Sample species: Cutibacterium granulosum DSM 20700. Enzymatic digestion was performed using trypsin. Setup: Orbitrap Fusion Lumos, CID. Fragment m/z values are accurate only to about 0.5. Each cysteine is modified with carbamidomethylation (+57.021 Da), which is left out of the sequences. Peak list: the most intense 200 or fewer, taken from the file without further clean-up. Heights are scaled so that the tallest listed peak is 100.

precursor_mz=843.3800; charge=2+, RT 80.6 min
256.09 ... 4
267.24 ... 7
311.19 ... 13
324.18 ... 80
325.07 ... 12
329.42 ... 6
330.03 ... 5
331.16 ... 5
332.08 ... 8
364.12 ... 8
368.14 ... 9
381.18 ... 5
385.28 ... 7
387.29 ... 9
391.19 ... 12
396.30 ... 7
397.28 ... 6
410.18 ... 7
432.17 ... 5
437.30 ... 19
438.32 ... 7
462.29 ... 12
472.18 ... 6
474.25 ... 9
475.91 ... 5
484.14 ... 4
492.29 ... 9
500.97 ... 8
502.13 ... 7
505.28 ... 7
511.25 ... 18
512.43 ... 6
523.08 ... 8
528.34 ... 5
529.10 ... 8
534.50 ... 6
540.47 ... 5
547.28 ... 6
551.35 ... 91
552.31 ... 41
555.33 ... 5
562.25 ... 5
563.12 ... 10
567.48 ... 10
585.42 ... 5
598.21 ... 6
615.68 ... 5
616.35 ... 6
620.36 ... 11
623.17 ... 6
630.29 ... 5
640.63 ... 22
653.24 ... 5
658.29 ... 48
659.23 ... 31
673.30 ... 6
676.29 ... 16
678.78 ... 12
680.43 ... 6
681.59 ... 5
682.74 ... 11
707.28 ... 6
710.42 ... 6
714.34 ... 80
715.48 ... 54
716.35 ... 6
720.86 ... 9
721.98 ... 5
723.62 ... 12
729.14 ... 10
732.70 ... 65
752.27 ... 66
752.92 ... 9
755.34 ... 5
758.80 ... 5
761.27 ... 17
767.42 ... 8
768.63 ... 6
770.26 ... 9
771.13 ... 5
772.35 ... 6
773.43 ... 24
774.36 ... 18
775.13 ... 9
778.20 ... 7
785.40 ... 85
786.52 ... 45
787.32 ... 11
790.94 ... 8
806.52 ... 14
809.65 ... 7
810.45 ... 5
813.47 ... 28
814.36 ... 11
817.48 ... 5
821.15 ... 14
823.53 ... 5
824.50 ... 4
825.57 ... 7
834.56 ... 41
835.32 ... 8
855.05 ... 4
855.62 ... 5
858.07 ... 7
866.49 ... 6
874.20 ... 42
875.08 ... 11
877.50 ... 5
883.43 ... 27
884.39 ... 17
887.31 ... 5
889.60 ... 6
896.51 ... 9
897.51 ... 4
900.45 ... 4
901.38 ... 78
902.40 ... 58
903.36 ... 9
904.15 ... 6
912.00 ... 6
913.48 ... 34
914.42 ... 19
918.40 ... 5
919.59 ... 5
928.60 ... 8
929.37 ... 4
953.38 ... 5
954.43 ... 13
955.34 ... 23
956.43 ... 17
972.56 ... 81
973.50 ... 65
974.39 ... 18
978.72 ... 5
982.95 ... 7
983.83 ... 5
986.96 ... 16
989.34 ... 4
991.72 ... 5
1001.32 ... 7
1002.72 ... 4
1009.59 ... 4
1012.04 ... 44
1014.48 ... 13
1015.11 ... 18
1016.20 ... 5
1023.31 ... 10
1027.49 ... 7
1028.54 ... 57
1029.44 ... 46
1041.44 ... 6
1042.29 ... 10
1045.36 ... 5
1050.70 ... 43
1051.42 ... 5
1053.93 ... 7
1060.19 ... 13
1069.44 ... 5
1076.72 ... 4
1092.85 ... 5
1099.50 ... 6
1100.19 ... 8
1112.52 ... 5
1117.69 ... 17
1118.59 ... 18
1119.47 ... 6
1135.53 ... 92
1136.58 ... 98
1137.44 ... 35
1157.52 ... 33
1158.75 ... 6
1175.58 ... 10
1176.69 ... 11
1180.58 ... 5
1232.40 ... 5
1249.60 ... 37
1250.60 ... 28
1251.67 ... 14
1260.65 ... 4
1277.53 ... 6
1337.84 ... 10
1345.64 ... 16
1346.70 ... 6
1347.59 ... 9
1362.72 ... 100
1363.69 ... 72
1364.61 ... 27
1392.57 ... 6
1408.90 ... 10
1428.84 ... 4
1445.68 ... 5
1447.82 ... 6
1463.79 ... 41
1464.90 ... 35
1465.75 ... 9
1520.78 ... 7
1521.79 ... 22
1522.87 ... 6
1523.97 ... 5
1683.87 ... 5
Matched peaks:
267.24  a2
324.18  y3
410.18  b3
437.30  y4
438.32  y4 M+1
511.25  b4
512.43  b4 M+1
551.35  y5
552.31  y5 M+1
658.29  b5
714.34  y6
755.34  b6-18
767.42  y7-18
773.43  b6
785.40  y7
786.52  y7 M+1
834.56  p-18(2+)
883.43  b7-18
896.51  y8-17
897.51  y8-17 M+1
901.38  b7
902.40  b7 M+1
913.48  y8
914.42  y8 M+1
954.43  b8-18
955.34  b8-17
956.43  b8-17 M+1
972.56  b8
973.50  b8 M+1
1028.54  y9
1029.44  y9 M+1
1118.59  b9-17
1119.47  b9-17 M+1
1135.53  b9
1175.58  y10
1249.60  b10
1250.60  b10 M+1
1345.64  b11-17
1346.70  b11-17 M+1
1362.72  b11
1363.69  b11 M+1
1445.68  b12-18
1463.79  b12
1464.90  b12 M+1
First choice: FFDTFDQAYNITGF, 99%
Formula: C81H104N16O24
Monoisotopic mass: 1684.7409 Da
Matched intensity: 49%
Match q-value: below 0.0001
Measured neutral mass: 1684.745 Da
Residues whose order the peaks leave open: F1-D3, G13-F14